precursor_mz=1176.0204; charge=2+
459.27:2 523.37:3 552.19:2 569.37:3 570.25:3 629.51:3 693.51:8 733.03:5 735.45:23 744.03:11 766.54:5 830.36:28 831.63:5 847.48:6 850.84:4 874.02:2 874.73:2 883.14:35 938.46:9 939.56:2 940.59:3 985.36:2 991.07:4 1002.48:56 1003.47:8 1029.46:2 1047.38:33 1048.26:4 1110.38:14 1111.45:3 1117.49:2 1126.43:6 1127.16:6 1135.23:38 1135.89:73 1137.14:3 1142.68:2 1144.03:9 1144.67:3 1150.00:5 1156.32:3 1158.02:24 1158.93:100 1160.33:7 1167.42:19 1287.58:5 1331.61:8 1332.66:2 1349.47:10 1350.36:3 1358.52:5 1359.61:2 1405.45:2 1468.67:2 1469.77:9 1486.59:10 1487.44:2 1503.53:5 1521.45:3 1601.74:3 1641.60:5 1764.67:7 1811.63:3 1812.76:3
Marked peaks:
mz,ion
523.37,y(4)
693.51,y(6)
830.36,y(7)
1002.48,y(9)
1117.49,y(10)
1287.58,y(12)
1358.52,y(13)
1486.59,y(14)
744.03,y(14)^2
1601.74,y(15)
1764.67,y(16)
883.14,y(16)^2
940.59,y(17)^2
991.07,y(18)^2
1349.47,b(12)
1521.45,b(14)
985.36,y(9)-17
1156.32,y(11)-18
1468.67,y(14)-18
1469.77,y(14)-17
569.37,b(5)-18
847.48,b(7)-18
1160.33,b(10)-17
1331.61,b(12)-18
1503.53,b(14)-18
1641.60,b(15)-17
1811.63,b(17)-17
1047.38,y(19)^2 or b(9)-17
1003.47,y(9) iso1
1350.36,b(12) iso1
1359.61,y(13) iso1
1487.44,y(14) iso1
1812.76,b(17)-17 iso1
Proposed sequence: QELTDYDQAIGDGDHGINM[+15.9949]SR (prob. 0.99)
Formula: C95H147N29O39S | Precursor mass error: +5.6 ppm | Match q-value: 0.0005 | Measured neutral mass: 2350.026 Da | Residues whose order the peaks leave open: Q1-L3, I10-G11, G13-D14, G16-I17, N18-R21

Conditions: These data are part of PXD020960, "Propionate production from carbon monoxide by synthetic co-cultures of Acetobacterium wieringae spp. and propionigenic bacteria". Species in the dataset: Acetobacterium wieringae and Anaerotignum neopropionicum DSM 3847. The study asks how a synthetic co-culture of the carboxydotrophic acetogen Acetobacterium wieringae strain JM and the propionigenic Anaerotignum neopropionicum converts carbon monoxide into propionate. Co-cultures grown on CO with acetate were sampled for proteomics at the acetogenic phase (day 4) and at later propionigenic phases (days 11 and 15); gel lanes were cut into slices and measured separately. Proteins were proteolysed with trypsin. Acquisition: CID on LTQ Orbitrap. Fragment masses are of low resolution, good to about 0.5 m/z.